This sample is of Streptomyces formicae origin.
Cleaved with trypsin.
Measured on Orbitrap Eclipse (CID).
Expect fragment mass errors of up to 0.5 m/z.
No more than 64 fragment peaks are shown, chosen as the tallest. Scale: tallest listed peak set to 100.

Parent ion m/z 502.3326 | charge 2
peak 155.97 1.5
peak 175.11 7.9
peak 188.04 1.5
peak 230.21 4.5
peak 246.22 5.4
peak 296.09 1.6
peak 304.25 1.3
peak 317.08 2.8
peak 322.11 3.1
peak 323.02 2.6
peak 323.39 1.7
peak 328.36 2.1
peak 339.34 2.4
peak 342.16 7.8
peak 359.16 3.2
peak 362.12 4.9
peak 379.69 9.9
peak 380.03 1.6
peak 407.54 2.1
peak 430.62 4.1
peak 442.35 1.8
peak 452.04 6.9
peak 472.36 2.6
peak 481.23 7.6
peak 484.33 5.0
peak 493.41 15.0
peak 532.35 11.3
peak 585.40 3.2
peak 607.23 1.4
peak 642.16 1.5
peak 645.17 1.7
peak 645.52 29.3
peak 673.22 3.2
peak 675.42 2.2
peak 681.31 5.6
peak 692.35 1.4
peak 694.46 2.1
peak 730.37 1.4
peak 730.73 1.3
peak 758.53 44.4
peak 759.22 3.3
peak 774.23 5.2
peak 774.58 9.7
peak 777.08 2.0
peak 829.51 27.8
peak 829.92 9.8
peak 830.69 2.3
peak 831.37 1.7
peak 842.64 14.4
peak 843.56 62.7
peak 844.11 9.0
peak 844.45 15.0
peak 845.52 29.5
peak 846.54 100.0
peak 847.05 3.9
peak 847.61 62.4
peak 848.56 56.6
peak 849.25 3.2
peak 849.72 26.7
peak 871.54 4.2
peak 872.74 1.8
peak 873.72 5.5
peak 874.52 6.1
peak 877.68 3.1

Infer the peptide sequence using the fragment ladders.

The precursor at m/z 502.3326 with charge 2+ has a neutral mass of 1002.651 Da.

The y series goes from the C-terminus, and its starting value is water plus a proton (19.018):
y1 175.11: +156.09 = R
y2 246.22: +71.11 = A
y3 359.16: +112.94 = L/I
y4 472.36: +113.20 = L/I
y5 585.40: +113.04 = L/I
End of the y ladder to MH+: 418.26 = perhaps N, or G + G, after taking off the terminal +304.21

Reading the b ions from the N-terminus, with a proton (1.007) as the start:
b1 362.12: +361.11 = G with the terminal +304.21
b3 532.35: +170.23 = a mass that would fit A + V, or G + L/I
b4 645.52: +113.17 = L/I
b5 758.53: +113.01 = L/I
b6 829.51: +70.98 = A
The gap from the last b ion to the whole peptide (MH+, less water) is 156.14, which corresponds to R

Across the two ladders, b 362.12 to the complement of y 585.40: 57.15 = G

The assignment is [TMTpro]-GGIILAR, and calculation gives its mass as 1002.651 Da. The masses do not tell L from I, so that choice is not read from the ladders.

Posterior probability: 0.95
Marked peaks: 175.11: y1, 246.22: y2, 342.16: y3-NH3, 359.16: y3, 362.12: b1, 472.36: y4, 493.41: parent-H2O++, 532.35: b3, 585.40: y5, 645.52: b4, 758.53: b5, 829.51: b6